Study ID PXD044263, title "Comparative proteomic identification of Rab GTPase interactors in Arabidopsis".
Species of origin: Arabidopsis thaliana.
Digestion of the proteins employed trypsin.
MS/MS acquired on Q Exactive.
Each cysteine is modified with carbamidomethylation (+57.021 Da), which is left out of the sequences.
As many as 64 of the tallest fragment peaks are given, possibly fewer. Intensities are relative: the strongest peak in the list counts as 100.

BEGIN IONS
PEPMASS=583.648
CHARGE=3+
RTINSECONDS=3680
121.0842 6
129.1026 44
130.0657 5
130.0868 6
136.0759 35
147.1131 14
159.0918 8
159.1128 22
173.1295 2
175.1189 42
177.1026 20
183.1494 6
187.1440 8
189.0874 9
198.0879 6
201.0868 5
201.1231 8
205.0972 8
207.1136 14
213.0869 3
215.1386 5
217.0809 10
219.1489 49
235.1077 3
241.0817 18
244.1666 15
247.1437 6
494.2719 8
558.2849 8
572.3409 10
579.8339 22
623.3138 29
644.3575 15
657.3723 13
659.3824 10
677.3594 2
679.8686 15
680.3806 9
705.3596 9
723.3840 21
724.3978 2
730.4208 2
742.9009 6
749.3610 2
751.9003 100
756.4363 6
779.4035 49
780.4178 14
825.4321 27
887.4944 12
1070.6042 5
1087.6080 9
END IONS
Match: VFGSAEASNLVTELRR
Conf.: firm
Modifications: none
Elemental formula: C75H125N23O25
Theoretical neutral mass: 1747.9217 Da
Matched intensity: 55%
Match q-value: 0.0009
Measured neutral mass: 1747.922 Da
Ions assigned: y1 175.1189; y9 1087.6080; y10++ 579.8339; y11++ 644.3575; y12++ 679.8686; y13++ 723.3840; y14++ 751.9003; y15++ 825.4321; b2 247.1437; b8 749.3610; y5-NH3 657.3723; y6-NH3 756.4363; y9-NH3 1070.6042; y14-H2O++ 742.9009; b15-NH3++ 779.4035; a2 219.1489; int(VT-CO) 173.1295; int(FG-CO) 177.1026; int(AE) 201.0868; int(VT) 201.1231; int(FG) 205.0972